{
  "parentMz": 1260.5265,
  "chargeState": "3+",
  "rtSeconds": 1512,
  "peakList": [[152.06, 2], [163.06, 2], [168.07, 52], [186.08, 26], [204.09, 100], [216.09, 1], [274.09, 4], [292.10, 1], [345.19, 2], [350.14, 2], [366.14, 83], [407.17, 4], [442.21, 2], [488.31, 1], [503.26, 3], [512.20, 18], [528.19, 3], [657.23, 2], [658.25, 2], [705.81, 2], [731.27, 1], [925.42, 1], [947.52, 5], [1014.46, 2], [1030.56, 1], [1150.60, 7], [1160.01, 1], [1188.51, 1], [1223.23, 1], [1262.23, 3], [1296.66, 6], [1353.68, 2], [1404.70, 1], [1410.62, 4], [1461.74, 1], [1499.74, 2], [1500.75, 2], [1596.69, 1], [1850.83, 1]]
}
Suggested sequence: unassigned

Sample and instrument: The sample was digested using trypsin. For these spectra the fragmentation method was HCD.